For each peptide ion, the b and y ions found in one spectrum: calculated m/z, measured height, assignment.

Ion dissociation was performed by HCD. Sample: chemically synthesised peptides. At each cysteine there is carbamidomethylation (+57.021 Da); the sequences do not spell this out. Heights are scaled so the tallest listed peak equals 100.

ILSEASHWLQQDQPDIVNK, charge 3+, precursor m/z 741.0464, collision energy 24
1) 147.113 14 "y1"
2) 227.175 42 "b2"
3) 261.156 15 "y2"
4) 343.198 10 "y6(2+)"
5) 360.224 10 "y3"
6) 473.308 8 "y4"
7) 519.274 6 "b9(2+)"
8) 583.304 12 "b10(2+)"
9) 592.799 5 "y10(2+)"
10) 647.333 7 "b11(2+)"
11) 649.341 5 "y11(2+)"
12) 685.388 77 "y6"
13) 704.846 9 "b12(2+)"
14) 738.378 6 "b7"
15) 813.446 22 "y7"
16) 889.945 11 "y15(2+)"
17) 924.457 7 "b8"
18) 928.473 19 "y8"
19) 954.466 11 "y16(2+)"
20) 997.982 100 "y17(2+)"
21) 1037.542 21 "b9"
22) 1054.524 14 "y18(2+)"
23) 1056.532 14 "y9"
24) 1165.600 11 "b10"
25) 1184.591 8 "y10"

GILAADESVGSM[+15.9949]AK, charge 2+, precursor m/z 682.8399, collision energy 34
1) 147.113 7 "y1"
2) 171.113 83 "b2"
3) 218.150 13 "y2"
4) 284.197 100 "b3"
5) 355.234 18 "b4"
6) 365.185 18 "y3"
7) 426.271 4 "b5"
8) 452.217 20 "y4"
9) 509.239 76 "y5"
10) 608.307 26 "y6"
11) 695.339 41 "y7"
12) 824.382 25 "y8"
13) 939.409 43 "y9"
14) 1010.446 56 "y10"
15) 1081.483 41 "y11"
16) 1194.567 9 "y12"

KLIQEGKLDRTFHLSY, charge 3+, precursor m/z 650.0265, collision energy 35
1) 182.081 86 "y1"
2) 242.186 24 "b2"
3) 269.113 77 "y2"
4) 355.270 15 "b3"
5) 382.197 6 "y3"
6) 483.329 4 "b4"
7) 519.256 13 "y4"
8) 640.343 7 "y10(2+)"
9) 668.854 7 "y11(2+)"
10) 715.412 18 "b12(2+)"
11) 783.941 100 "b13(2+)"
12) 797.405 7 "y13(2+)"
13) 840.483 13 "b14(2+)"
14) 853.947 18 "y14(2+)"
15) 883.999 6 "b15(2+)"
16) 910.489 13 "y15(2+)"
17) 923.473 9 "y7"
18) 1038.500 10 "y8"
19) 1151.584 10 "y9"
20) 1336.701 6 "y11"
21) 1465.743 5 "y12"

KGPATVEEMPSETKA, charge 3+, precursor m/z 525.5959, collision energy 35
1) 186.124 2 "b2"
2) 218.150 13 "y2"
3) 277.668 1 "b6(2+)"
4) 283.176 1 "b3"
5) 316.666 81 "y6(2+)"
6) 319.198 22 "y3"
7) 342.190 2 "b7(2+)"
8) 354.214 5 "b4"
9) 382.186 3 "y7(2+)"
10) 406.711 1 "b8(2+)"
11) 448.240 8 "y4"
12) 455.261 15 "b5"
13) 535.272 30 "y5"
14) 554.330 25 "b6"
15) 632.325 100 "y6"
16) 683.372 30 "b7"
17) 695.332 1 "y13(2+)"
18) 763.365 8 "y7"
19) 812.415 79 "b8"
20) 892.408 4 "y8"
21) 943.455 14 "b9"
22) 1021.451 2 "y9"

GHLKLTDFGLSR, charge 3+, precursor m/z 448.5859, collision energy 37
1) 175.119 23 "y1"
2) 188.121 1 "y3(2+)"
3) 195.088 83 "b2"
4) 218.637 1 "b4(2+)"
5) 262.151 23 "y2"
6) 275.179 2 "b5(2+)"
7) 290.166 7 "y5(2+)"
8) 308.172 37 "b3"
9) 325.703 1 "b6(2+)"
10) 347.680 1 "y6(2+)"
11) 375.235 18 "y3"
12) 383.216 3 "b7(2+)"
13) 398.203 1 "y7(2+)"
14) 432.257 100 "y4"
15) 436.267 5 "b4"
16) 456.751 1 "b8(2+)"
17) 485.261 1 "b9(2+)"
18) 518.793 2 "y9(2+)"
19) 549.351 5 "b5"
20) 579.325 59 "y5"
21) 650.398 2 "b6"
22) 694.352 18 "y6"
23) 765.425 2 "b7"
24) 795.400 12 "y7"
25) 908.484 10 "y8"
26) 969.515 1 "b9"
27) 1036.579 1 "y9"

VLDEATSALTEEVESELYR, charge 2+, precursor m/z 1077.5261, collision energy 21
1) 175.119 36 "y1"
2) 338.182 40 "y2"
3) 451.266 29 "y3"
4) 528.266 44 "b5"
5) 667.341 57 "y5"
6) 716.346 27 "b7"
7) 787.383 49 "b8"
8) 796.384 50 "y6"
9) 900.467 56 "b9"
10) 1153.537 71 "y9"
11) 1254.585 100 "y10"
12) 1367.669 95 "y11"
13) 1438.706 37 "y12"
14) 1525.738 41 "y13"
15) 1626.786 64 "y14"

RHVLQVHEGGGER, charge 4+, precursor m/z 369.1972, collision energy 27
1) 147.587 23 "b2(2+)"
2) 175.119 19 "y1"
3) 197.121 11 "b3(2+)"
4) 209.606 6 "y4(2+)"
5) 238.117 5 "y5(2+)"
6) 253.664 6 "b4(2+)"
7) 290.840 17 "b7(3+)"
8) 294.167 100 "b2"
9) 304.162 6 "y2"
10) 317.693 33 "b5(2+)"
11) 333.854 11 "b8(3+)"
12) 352.861 5 "b9(3+)"
13) 361.183 10 "y3"
14) 361.184 10 "y10(3+)"
15) 367.227 6 "b6(2+)"
16) 371.167 50 "y7(2+)"
17) 393.236 63 "b3"
18) 418.204 29 "y4"
19) 420.702 20 "y8(2+)"
20) 435.756 11 "b7(2+)"
21) 475.226 100 "y5"
22) 484.731 16 "y9(2+)"
23) 500.278 2 "b8(2+)"
24) 506.320 16 "b4"
25) 541.273 42 "y10(2+)"
26) 557.299 1 "b10(2+)"
27) 585.810 5 "b11(2+)"
28) 590.807 5 "y11(2+)"
29) 604.269 67 "y6"
30) 634.378 28 "b5"
31) 733.447 29 "b6"
32) 741.327 42 "y7"
33) 840.396 19 "y8"

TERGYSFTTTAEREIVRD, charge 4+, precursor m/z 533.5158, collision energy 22
1) 134.045 6 "y1"
2) 231.098 4 "b2"
3) 290.146 7 "y2"
4) 304.145 2 "b5(2+)"
5) 347.661 4 "b6(2+)"
6) 363.528 3 "y9(3+)"
7) 394.225 1 "y6(2+)"
8) 397.211 8 "y10(3+)"
9) 421.196 10 "b7(2+)"
10) 430.893 11 "y11(3+)"
11) 458.746 5 "y7(2+)"
12) 471.719 13 "b8(2+)"
13) 479.916 7 "y12(3+)"
14) 494.265 21 "y8(2+)"
15) 508.927 1 "y13(3+)"
16) 522.243 2 "b9(2+)"
17) 544.788 57 "y9(2+)"
18) 595.312 100 "y10(2+)"
19) 607.283 6 "b5"
20) 608.286 1 "b11(2+)"
21) 634.322 4 "y16(3+)"
22) 645.836 96 "y11(2+)"
23) 694.315 18 "b6"
24) 719.370 13 "y12(2+)"
25) 762.886 5 "y13(2+)"
26) 841.384 15 "b7"
27) 942.432 4 "b8"